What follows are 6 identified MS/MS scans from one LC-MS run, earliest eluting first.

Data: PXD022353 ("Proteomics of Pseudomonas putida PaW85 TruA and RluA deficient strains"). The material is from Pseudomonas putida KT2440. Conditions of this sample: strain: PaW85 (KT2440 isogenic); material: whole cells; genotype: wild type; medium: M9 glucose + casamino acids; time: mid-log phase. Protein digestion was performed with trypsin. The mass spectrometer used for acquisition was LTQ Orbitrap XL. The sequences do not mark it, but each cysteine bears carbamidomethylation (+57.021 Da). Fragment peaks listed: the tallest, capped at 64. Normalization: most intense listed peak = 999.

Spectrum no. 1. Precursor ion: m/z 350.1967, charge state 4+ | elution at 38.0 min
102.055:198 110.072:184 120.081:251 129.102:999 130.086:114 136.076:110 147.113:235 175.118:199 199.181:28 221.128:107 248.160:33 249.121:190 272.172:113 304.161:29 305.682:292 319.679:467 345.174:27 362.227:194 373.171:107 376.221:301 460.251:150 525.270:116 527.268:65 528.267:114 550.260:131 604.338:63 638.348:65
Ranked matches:
#1 IHHHLLVGENTK - 0.90
Precursor mass error: +0.1 ppm; Backbone bonds with an ion: 5 of 11; Protein's organism: Pseudomonas putida
Annotation: 147.113 y1 | 248.160 y2 | 525.270 b4 | 638.348 b5 | 319.679 b5++ | 376.221 b6++ | 129.102 y1-H2O | 130.086 y1-NH3 | 345.174 y3-NH3 | 102.055 immonium E | 110.072 immonium H

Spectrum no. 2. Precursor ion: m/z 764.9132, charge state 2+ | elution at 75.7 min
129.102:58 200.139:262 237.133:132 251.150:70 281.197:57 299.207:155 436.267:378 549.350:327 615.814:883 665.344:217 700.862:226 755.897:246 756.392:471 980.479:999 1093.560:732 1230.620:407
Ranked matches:
#1 KAVHINTQFEVSR - 0.90
Precursor mass error: -2.6 ppm; Backbone bonds with an ion: 5 of 12; Protein's organism: Pseudomonas putida
Annotation: 980.479 y8 | 1093.560 y9 | 1230.620 y10 | 615.814 y10++ | 665.344 y11++ | 700.862 y12++ | 200.139 b2 | 299.207 b3 | 436.267 b4 | 549.350 b5 | 281.197 b3-H2O | 237.133 int(VH) | 251.150 int(HI)

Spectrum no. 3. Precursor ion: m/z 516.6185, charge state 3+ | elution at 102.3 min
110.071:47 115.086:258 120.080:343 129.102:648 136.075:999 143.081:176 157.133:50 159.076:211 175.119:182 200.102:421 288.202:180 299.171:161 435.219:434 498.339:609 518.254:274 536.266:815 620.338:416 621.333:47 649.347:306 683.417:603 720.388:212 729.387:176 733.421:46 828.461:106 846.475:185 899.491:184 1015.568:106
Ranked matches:
#1 AAFDKPVVAITGSSGK - 0.90
Precursor mass error: -1.2 ppm; Backbone bonds with an ion: 7 of 15; Protein's organism: Pseudomonas putida
Annotation: 435.219 y5 | 536.266 y6 | 649.347 y7 | 720.388 y8 | 1015.568 y11 | 143.081 b2 | 729.387 b7 | 828.461 b8 | 899.491 b9 | 129.102 y1-H2O | 518.254 y6-H2O | 621.333 y13-NH3++ | 620.338 b13-H2O++ | 115.086 a2 | 159.076 int(TG) | 120.080 immonium F

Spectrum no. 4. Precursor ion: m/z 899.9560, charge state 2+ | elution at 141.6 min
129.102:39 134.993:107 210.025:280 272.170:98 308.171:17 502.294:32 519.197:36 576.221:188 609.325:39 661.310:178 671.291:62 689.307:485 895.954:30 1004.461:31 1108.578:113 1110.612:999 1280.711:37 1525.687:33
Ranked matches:
#1 YSMHGIPPSLVDQGLGK - 0.90
Precursor mass error: -6.1 ppm; Backbone bonds with an ion: 4 of 16; Protein's organism: Pseudomonas putida
Annotation: 502.294 y5 | 1110.612 y11 | 1280.711 y13 | 519.197 b4 | 576.221 b5 | 689.307 b6 | 129.102 y1-H2O | 671.291 b6-H2O | 661.310 a6 | 308.171 int(HGI) | 609.325 int(PPSLVD)

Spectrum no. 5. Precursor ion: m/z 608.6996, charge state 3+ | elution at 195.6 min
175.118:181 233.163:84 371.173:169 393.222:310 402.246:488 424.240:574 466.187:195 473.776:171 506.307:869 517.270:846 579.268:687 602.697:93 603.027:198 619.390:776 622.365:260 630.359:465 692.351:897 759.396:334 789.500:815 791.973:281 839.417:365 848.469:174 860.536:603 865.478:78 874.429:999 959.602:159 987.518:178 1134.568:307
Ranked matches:
#1 QLLRQPEVAGLIIFAR - 0.85
#2 QLLRQPEVAGLILFAR - 0.10
Precursor mass error: -0.6 ppm; Backbone bonds with an ion: 8 of 15; Protein's organism: Pseudomonas putida
Annotation (first sequence): 175.118 y1 | 393.222 y3 | 506.307 y4 | 619.390 y5 | 789.500 y7 | 860.536 y8 | 959.602 y9 | 791.973 y14++ | 865.478 b7 | 622.365 b5-NH3 | 848.469 b7-NH3 | 424.240 b7-H2O++ | 473.776 b8-H2O++ | 602.697 precursor-H2O+++ | 603.027 precursor-NH3+++
Another precursor seems to contribute: HAPCIIFIDEIDAVGR, charge 3, m/z 609.31; its peaks: 402.246 y4 | 466.187 b4 | 517.270 y5 | 579.268 b5 | 630.359 y6 | 692.351 b6 | 759.396 y7 | 839.417 b7 | 874.429 y8 | 1134.568 y10

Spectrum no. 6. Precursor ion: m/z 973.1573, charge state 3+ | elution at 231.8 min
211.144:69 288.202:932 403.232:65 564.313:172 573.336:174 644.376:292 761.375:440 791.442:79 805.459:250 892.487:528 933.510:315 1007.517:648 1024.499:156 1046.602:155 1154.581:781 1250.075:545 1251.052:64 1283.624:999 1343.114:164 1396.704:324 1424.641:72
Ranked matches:
#1 APAGNGELAKDPLSAEIEFDTFAAVDLR - 0.90
Precursor mass error: -0.2 ppm; Backbone bonds with an ion: 11 of 27; Protein's organism: Pseudomonas putida
Annotation: 288.202 y2 | 403.232 y3 | 573.336 y5 | 644.376 y6 | 791.442 y7 | 892.487 y8 | 1007.517 y9 | 1154.581 y10 | 1283.624 y11 | 1396.704 y12 | 1024.499 b11 | 761.375 b16++ | 211.144 int(PL)